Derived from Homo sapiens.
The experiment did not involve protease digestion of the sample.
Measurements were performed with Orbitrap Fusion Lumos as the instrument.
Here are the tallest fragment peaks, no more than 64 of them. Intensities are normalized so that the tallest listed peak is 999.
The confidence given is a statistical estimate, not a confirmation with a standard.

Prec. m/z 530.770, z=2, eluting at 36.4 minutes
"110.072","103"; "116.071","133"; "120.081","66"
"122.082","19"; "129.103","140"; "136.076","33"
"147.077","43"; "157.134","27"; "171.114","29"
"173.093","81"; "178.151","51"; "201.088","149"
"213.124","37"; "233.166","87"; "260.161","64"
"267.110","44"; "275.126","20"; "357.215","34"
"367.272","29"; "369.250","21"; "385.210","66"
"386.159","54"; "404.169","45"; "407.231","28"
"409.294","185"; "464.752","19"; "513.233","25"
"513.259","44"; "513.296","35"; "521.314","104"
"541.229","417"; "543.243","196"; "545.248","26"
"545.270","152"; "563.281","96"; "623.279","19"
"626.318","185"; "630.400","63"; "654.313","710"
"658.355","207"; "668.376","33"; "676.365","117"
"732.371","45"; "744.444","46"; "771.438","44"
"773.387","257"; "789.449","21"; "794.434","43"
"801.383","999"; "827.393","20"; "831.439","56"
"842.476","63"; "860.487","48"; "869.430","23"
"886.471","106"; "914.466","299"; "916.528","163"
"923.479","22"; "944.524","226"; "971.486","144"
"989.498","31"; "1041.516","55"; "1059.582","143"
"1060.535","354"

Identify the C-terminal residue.
Alanine, A.

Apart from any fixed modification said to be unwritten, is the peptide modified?
No modification to report.

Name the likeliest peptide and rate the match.
HEHHIFLGA (confidence 99%)

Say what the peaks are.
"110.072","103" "immonium H"; "116.071","133" "?"; "120.081","66" "immonium F"
"122.082","19" "?"; "129.103","140" "?"; "136.076","33" "?"
"147.077","43" "y2"; "157.134","27" "?"; "171.114","29" "int(LG)"
"173.093","81" "?"; "178.151","51" "?"; "201.088","149" "?"
"213.124","37" "?"; "233.166","87" "?"; "260.161","64" "y3"
"267.110","44" "b2"; "275.126","20" "int(HH)"; "357.215","34" "?"
"367.272","29" "?"; "369.250","21" "?"; "385.210","66" "?"
"386.159","54" "b3-H2O"; "404.169","45" "b3"; "407.231","28" "y4"
"409.294","185" "?"; "464.752","19" "?"; "513.233","25" "a4"
"513.259","44" "?"; "513.296","35" "?"; "521.314","104" "?"
"541.229","417" "b4"; "543.243","196" "?"; "545.248","26" "?"
"545.270","152" "?"; "563.281","96" "?"; "623.279","19" "?"
"626.318","185" "a5"; "630.400","63" "?"; "654.313","710" "b5"
"658.355","207" "?"; "668.376","33" "?"; "676.365","117" "?"
"732.371","45" "?"; "744.444","46" "?"; "771.438","44" "?"
"773.387","257" "a6"; "789.449","21" "?"; "794.434","43" "y7"
"801.383","999" "b6"; "827.393","20" "?"; "831.439","56" "?"
"842.476","63" "?"; "860.487","48" "?"; "869.430","23" "?"
"886.471","106" "a7"; "914.466","299" "b7"; "916.528","163" "?"
"923.479","22" "y8"; "944.524","226" "?"; "971.486","144" "b8"
"989.498","31" "?"; "1041.516","55" "?"; "1059.582","143" "?"
"1060.535","354" "precursor"

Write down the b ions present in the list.
b2, b3, b4, b5, b6, b7 and b8.